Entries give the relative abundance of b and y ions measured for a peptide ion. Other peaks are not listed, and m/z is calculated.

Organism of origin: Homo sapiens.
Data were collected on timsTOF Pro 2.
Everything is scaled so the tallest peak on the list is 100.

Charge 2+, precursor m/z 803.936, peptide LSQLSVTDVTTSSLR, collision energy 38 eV
1. m/z:329.18, relInt:100, ion:b3+
2. m/z:442.27, relInt:23, ion:b4+
3. m/z:462.27, relInt:37, ion:y4+
4. m/z:529.30, relInt:36, ion:b5+
5. m/z:563.31, relInt:45, ion:y5+
6. m/z:628.37, relInt:47, ion:b6+
7. m/z:664.36, relInt:60, ion:y6+
8. m/z:729.41, relInt:31, ion:b7+
9. m/z:763.43, relInt:30, ion:y7+
10. m/z:844.44, relInt:12, ion:b8+
11. m/z:878.46, relInt:53, ion:y8+
12. m/z:943.51, relInt:10, ion:b9+
13. m/z:979.51, relInt:95, ion:y9+
14. m/z:1044.56, relInt:14, ion:b10+
15. m/z:1078.57, relInt:25, ion:y10+
16. m/z:1165.61, relInt:32, ion:y11+
17. m/z:1278.69, relInt:21, ion:y12+
18. m/z:1406.75, relInt:5, ion:y13+
19. m/z:1493.78, relInt:31, ion:y14+

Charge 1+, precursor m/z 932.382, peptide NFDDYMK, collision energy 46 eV
1. m/z:262.12, relInt:39, ion:b2+
2. m/z:278.15, relInt:20, ion:y2+
3. m/z:377.15, relInt:18, ion:b3+
4. m/z:441.22, relInt:90, ion:y3+
5. m/z:492.17, relInt:100, ion:b4+
6. m/z:556.24, relInt:50, ion:y4+
7. m/z:655.24, relInt:61, ion:b5+
8. m/z:671.27, relInt:46, ion:y5+
9. m/z:786.28, relInt:44, ion:b6+
10. m/z:818.34, relInt:24, ion:y6+

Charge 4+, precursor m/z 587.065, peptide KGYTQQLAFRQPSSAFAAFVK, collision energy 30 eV
1. m/z:246.18, relInt:19, ion:y2+
2. m/z:349.19, relInt:25, ion:b3+
3. m/z:393.25, relInt:52, ion:y3+
4. m/z:445.74, relInt:31, ion:b8++
5. m/z:450.23, relInt:12, ion:b4+
6. m/z:464.29, relInt:39, ion:y4+
7. m/z:535.32, relInt:29, ion:y5+
8. m/z:578.29, relInt:29, ion:b5+
9. m/z:597.32, relInt:23, ion:b10++
10. m/z:654.86, relInt:29, ion:y12++
11. m/z:661.35, relInt:18, ion:b11++
12. m/z:682.39, relInt:29, ion:y6+
13. m/z:706.35, relInt:38, ion:b6+
14. m/z:728.39, relInt:43, ion:y13++
15. m/z:753.40, relInt:14, ion:b13++
16. m/z:753.43, relInt:34, ion:y7+
17. m/z:763.91, relInt:100, ion:y14++
18. m/z:796.91, relInt:31, ion:b14++
19. m/z:819.44, relInt:18, ion:b7+
20. m/z:820.45, relInt:74, ion:y15++
21. m/z:832.43, relInt:36, ion:b15++
22. m/z:840.46, relInt:13, ion:y8+
23. m/z:884.48, relInt:36, ion:y16++
24. m/z:890.47, relInt:44, ion:b8+
25. m/z:927.49, relInt:24, ion:y9+
26. m/z:948.51, relInt:48, ion:y17++
27. m/z:977.00, relInt:23, ion:b18++
28. m/z:999.03, relInt:16, ion:y18++

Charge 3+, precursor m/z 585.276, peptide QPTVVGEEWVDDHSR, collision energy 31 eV
1. m/z:399.21, relInt:53, ion:y3+
2. m/z:457.71, relInt:53, ion:y7++
3. m/z:514.24, relInt:31, ion:y4+
4. m/z:525.30, relInt:14, ion:b5+
5. m/z:582.32, relInt:31, ion:b6+
6. m/z:586.75, relInt:42, ion:y9++
7. m/z:615.26, relInt:57, ion:y10++
8. m/z:629.26, relInt:100, ion:y5+
9. m/z:664.80, relInt:71, ion:y11++
10. m/z:714.33, relInt:47, ion:y12++
11. m/z:728.33, relInt:69, ion:y6+
12. m/z:764.85, relInt:41, ion:y13++
13. m/z:840.41, relInt:45, ion:b8+
14. m/z:914.41, relInt:40, ion:y7+
15. m/z:1043.45, relInt:42, ion:y8+
16. m/z:1172.50, relInt:17, ion:y9+
17. m/z:1229.52, relInt:16, ion:y10+
18. m/z:1328.59, relInt:31, ion:y11+

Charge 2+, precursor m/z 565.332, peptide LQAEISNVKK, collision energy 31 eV
1. m/z:242.15, relInt:40, ion:b2+
2. m/z:313.19, relInt:29, ion:b3+
3. m/z:442.23, relInt:34, ion:b4+
4. m/z:488.32, relInt:18, ion:y4+
5. m/z:575.35, relInt:25, ion:y5+
6. m/z:642.35, relInt:13, ion:b6+
7. m/z:688.44, relInt:31, ion:y6+
8. m/z:817.48, relInt:40, ion:y7+
9. m/z:855.46, relInt:11, ion:b8+
10. m/z:888.51, relInt:100, ion:y8+
11. m/z:1016.57, relInt:9, ion:y9+

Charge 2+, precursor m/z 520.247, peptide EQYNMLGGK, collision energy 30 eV
1. m/z:204.13, relInt:17, ion:y2+
2. m/z:258.11, relInt:18, ion:b2+
3. m/z:261.16, relInt:26, ion:y3+
4. m/z:374.24, relInt:70, ion:y4+
5. m/z:421.17, relInt:29, ion:b3+
6. m/z:505.28, relInt:68, ion:y5+
7. m/z:535.21, relInt:47, ion:b4+
8. m/z:619.32, relInt:100, ion:y6+
9. m/z:666.26, relInt:16, ion:b5+
10. m/z:782.39, relInt:64, ion:y7+
11. m/z:836.36, relInt:13, ion:b7+
12. m/z:893.38, relInt:26, ion:b8+
13. m/z:910.45, relInt:20, ion:y8+

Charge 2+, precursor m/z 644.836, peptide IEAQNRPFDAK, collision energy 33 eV
1. m/z:243.13, relInt:100, ion:b2+
2. m/z:333.18, relInt:84, ion:y3+
3. m/z:480.25, relInt:61, ion:y4+
4. m/z:577.30, relInt:74, ion:y5+
5. m/z:712.37, relInt:60, ion:b6+
6. m/z:733.40, relInt:11, ion:y6+
7. m/z:809.43, relInt:45, ion:b7+
8. m/z:847.44, relInt:30, ion:y7+
9. m/z:956.49, relInt:97, ion:b8+
10. m/z:1046.54, relInt:27, ion:y9+
11. m/z:1071.52, relInt:60, ion:b9+
12. m/z:1142.56, relInt:37, ion:b10+
13. m/z:1175.58, relInt:52, ion:y10+

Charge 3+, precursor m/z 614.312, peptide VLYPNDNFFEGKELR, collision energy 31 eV
1. m/z:288.20, relInt:26, ion:y2+
2. m/z:417.25, relInt:14, ion:y3+
3. m/z:570.30, relInt:13, ion:y9++
4. m/z:602.36, relInt:28, ion:y5+
5. m/z:627.81, relInt:32, ion:y10++
6. m/z:684.83, relInt:20, ion:y11++
7. m/z:731.40, relInt:14, ion:y6+
8. m/z:733.36, relInt:100, ion:y12++
9. m/z:814.89, relInt:38, ion:y13++
10. m/z:871.43, relInt:17, ion:y14++
11. m/z:878.47, relInt:43, ion:y7+
12. m/z:1025.54, relInt:9, ion:y8+
13. m/z:1139.58, relInt:18, ion:y9+
14. m/z:1254.61, relInt:10, ion:y10+
15. m/z:1368.65, relInt:7, ion:y11+

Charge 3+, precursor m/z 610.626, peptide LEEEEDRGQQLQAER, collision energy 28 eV
1. m/z:243.13, relInt:47, ion:b2+
2. m/z:501.22, relInt:70, ion:b4+
3. m/z:503.26, relInt:58, ion:y4+
4. m/z:543.29, relInt:50, ion:y9++
5. m/z:600.81, relInt:50, ion:y10++
6. m/z:607.77, relInt:57, ion:b10++
7. m/z:665.33, relInt:61, ion:y11++
8. m/z:729.85, relInt:23, ion:y12++
9. m/z:794.37, relInt:100, ion:y13++
10. m/z:858.89, relInt:68, ion:y14++
11. m/z:929.48, relInt:52, ion:y8+

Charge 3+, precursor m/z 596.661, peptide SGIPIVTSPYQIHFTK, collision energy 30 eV
1. m/z:395.23, relInt:50, ion:y3+
2. m/z:468.28, relInt:30, ion:b5+
3. m/z:468.75, relInt:32, ion:y7++
4. m/z:517.28, relInt:55, ion:y8++
5. m/z:532.29, relInt:100, ion:y4+
6. m/z:560.79, relInt:46, ion:y9++
7. m/z:567.35, relInt:31, ion:b6+
8. m/z:611.32, relInt:41, ion:y10++
9. m/z:645.37, relInt:20, ion:y5+
10. m/z:660.85, relInt:77, ion:y11++
11. m/z:717.39, relInt:38, ion:y12++
12. m/z:755.43, relInt:40, ion:b8+
13. m/z:765.92, relInt:79, ion:y13++
14. m/z:773.43, relInt:32, ion:y6+
15. m/z:936.49, relInt:29, ion:y7+
16. m/z:1033.55, relInt:68, ion:y8+
17. m/z:1120.58, relInt:15, ion:y9+
18. m/z:1221.63, relInt:35, ion:y10+
19. m/z:1320.69, relInt:27, ion:y11+
20. m/z:1433.78, relInt:5, ion:y12+

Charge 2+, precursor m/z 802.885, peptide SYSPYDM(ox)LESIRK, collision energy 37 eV
1. m/z:251.10, relInt:55, ion:b2+
2. m/z:303.21, relInt:100, ion:y2+
3. m/z:503.33, relInt:38, ion:y4+
4. m/z:598.25, relInt:49, ion:b5+
5. m/z:632.37, relInt:7, ion:y5+
6. m/z:713.28, relInt:48, ion:b6+
7. m/z:745.46, relInt:45, ion:y6+
8. m/z:892.49, relInt:66, ion:y7+
9. m/z:1007.52, relInt:23, ion:y8+
10. m/z:1102.44, relInt:51, ion:b9+
11. m/z:1170.58, relInt:34, ion:y9+
12. m/z:1267.64, relInt:16, ion:y10+
13. m/z:1458.66, relInt:35, ion:b12+

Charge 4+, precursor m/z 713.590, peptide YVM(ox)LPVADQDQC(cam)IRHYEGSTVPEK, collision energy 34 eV
1. m/z:263.14, relInt:98, ion:b2+
2. m/z:373.21, relInt:54, ion:y3+
3. m/z:410.17, relInt:53, ion:b3+
4. m/z:523.26, relInt:26, ion:b4+
5. m/z:651.83, relInt:100, ion:y11++
6. m/z:717.38, relInt:25, ion:y7+
7. m/z:788.38, relInt:83, ion:y13++
8. m/z:852.41, relInt:26, ion:y14++
9. m/z:909.93, relInt:82, ion:y15++
10. m/z:921.93, relInt:36, ion:b15++
11. m/z:1031.47, relInt:46, ion:y17++
12. m/z:1066.99, relInt:86, ion:y18++
13. m/z:1067.99, relInt:48, ion:b17++
14. m/z:1146.54, relInt:69, ion:y10+
15. m/z:1165.05, relInt:47, ion:y20++
16. m/z:1221.59, relInt:80, ion:y21++